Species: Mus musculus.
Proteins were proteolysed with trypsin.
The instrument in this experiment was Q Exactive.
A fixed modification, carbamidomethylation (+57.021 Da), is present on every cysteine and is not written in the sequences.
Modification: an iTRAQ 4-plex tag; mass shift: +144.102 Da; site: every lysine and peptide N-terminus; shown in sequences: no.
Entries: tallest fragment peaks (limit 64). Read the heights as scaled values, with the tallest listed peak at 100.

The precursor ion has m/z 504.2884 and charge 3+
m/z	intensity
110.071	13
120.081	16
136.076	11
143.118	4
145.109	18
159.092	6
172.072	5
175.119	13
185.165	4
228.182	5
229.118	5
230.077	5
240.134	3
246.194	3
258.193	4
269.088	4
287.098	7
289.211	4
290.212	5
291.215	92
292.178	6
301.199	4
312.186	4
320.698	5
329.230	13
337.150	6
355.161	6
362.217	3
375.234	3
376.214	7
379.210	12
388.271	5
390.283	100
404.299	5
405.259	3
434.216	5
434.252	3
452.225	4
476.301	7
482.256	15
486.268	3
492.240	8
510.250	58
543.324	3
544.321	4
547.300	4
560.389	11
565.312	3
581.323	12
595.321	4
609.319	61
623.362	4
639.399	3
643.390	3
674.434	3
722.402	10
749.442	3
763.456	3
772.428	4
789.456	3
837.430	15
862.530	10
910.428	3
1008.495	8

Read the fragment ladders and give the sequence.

The precursor m/z of 504.2884 at charge 3+ translates to a neutral mass of 1509.843 Da.

y-ion series, C-terminus onward, starting at 19.018 (water plus a proton):
y1 291.215: +272.197 = K(+144.10)
y2 390.283: +99.068 = V
y4 560.389: +170.106 = maybe A + V, or G + L/I; order not shown
y5 674.434: +114.045 = N
y6 789.456: +115.022 = D
From the last y ion up to MH+: 721.39 = an unresolved gap

b ladder, read from the N-terminal end, beginning with a proton (1.007):
b1 292.178: +291.171 = F with the terminal +144.10
b2 379.210: +87.032 = S
b3 510.250: +131.040 = M
b4 609.319: +99.069 = V
b5 722.402: +113.083 = L/I
b6 837.430: +115.028 = D
b8 1008.495: +171.065 = maybe G + N; order not shown
From the last b ion up to MH+ less water: 484.35 = an unresolved gap

Across the two ladders, b 1008.495 to the complement of y 560.389: 57.03 = G
Across the two ladders, b 1008.495 to the complement of y 390.283: 113.08 = L/I

The matched peptide reads FSMVIDNGIVK and has a calculated mass of 1509.847 Da. The steps do not tell L from I, so the letters chosen there are not shown by the ladders.

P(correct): 0.99
Peaks accounted for: 291.22 -> y(1), 390.28 -> y(2), 560.39 -> y(4), 674.43 -> y(5), 789.46 -> y(6), 292.18 -> b(1), 379.21 -> b(2), 510.25 -> b(3), 609.32 -> b(4), 722.40 -> b(5), 837.43 -> b(6), 1008.50 -> b(8), 772.43 -> y(6)-17, 492.24 -> b(3)-18, 482.26 -> a(3), 581.32 -> a(4), 172.07 -> internal NG, 229.12 -> internal ID, 230.08 -> internal DN, 287.10 -> internal DNG, 120.08 -> imm. F, 145.11 -> tag ion